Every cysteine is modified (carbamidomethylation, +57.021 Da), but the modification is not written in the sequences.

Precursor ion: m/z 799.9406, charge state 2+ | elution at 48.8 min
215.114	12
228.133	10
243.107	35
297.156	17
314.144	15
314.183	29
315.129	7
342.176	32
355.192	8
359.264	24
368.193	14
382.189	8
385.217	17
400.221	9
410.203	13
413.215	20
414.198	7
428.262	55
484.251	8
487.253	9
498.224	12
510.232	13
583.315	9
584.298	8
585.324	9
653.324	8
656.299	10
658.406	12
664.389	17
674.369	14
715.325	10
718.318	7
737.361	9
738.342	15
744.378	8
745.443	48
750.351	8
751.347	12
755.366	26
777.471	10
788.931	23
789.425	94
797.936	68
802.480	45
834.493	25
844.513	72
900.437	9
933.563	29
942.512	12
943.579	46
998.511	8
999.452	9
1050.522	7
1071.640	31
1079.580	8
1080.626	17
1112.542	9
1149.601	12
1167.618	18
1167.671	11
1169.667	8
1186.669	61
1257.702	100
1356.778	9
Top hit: GGGAVADQVVSDAIVIK (very high)
Calculated mass: 1597.8675 Da; Precursor mass error: -0.6 ppm; Bonds covered: 9 of 16; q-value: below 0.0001; Residues the ladder does not order: G1-A4, D12-I14, V15-K17
Annotated peaks: 215.114 -> a4; 228.133 -> int. QV; 243.107 -> b4; 314.183 -> a5; 315.129 -> int. ADQ; 342.176 -> b5; 359.264 -> y3; 385.217 -> a6; 413.215 -> b6; 414.198 -> int. VADQ; 510.232 -> b7-H2O; 585.324 -> y11-NH3^2; 656.299 -> b8; 658.406 -> y6; 737.361 -> b9-H2O; 738.342 -> b9-NH3; 745.443 -> y7; 755.366 -> b9; 844.513 -> y8; 943.579 -> y9; 1071.640 -> y10; 1186.669 -> y11; 1257.702 -> y12; 1356.778 -> y13

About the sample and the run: This sample is of Arabidopsis thaliana origin. Sample conditions: extract: IgG bead affinity purification, in-gel tryptic digest. Protease for the digest: trypsin. Spectra from maXis.